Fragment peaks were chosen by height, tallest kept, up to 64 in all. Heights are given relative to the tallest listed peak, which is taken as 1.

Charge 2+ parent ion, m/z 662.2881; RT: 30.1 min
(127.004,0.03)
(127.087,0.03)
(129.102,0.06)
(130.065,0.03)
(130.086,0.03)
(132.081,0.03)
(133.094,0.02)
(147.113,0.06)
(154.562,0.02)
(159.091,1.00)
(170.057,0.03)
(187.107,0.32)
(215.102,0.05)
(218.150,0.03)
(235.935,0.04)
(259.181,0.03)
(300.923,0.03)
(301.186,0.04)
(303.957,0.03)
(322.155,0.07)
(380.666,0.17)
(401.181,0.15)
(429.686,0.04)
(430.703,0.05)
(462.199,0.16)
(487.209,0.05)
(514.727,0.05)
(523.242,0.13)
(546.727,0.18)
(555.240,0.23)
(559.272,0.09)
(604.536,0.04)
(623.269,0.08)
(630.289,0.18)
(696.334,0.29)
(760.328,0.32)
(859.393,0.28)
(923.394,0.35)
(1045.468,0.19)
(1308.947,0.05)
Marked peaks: y1 (147.113); y2 (218.150); y5 (623.269); y6 (760.328); y6++ (380.666); y7 (923.394); y7++ (462.199); y8++ (555.240); b2 (215.102); b3 (401.181); y1-H2O (129.102); y1-NH3 (130.086); y3-CH4SO (301.186); y5-CH4SO (559.272); y6-CH4SO (696.334); y7-CH4SO (859.393); y8-CH4SO (1045.468); y8-CH4SO++ (523.242); y8-NH3++ (546.727); a2 (187.107); precursor-CH4SO++ (630.289); int. WYH (487.209); imm. W (159.091)
Best hit: DVWYHEEM[Oxidation]AK - 99%
PTMs: oxidation on M8 | Monoisotopic mass: 1322.5601 Da | Cleavages seen: 6 of 9 | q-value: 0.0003

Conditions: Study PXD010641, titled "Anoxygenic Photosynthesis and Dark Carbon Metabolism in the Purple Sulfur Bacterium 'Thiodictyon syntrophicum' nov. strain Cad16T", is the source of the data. The material is from Candidatus Thiodictyon syntrophicum str. Cad16. Experimental condition: strain: Cad16T; genome: GCA_002813775.1; material: cells from in situ dialysis bag culture; medium: autotrophic Pfennig's medium II; setting: Lake Cadagno chemocline, in situ. Cleaved with trypsin. Spectra were acquired by HCD fragmentation; the instrument was Q Exactive.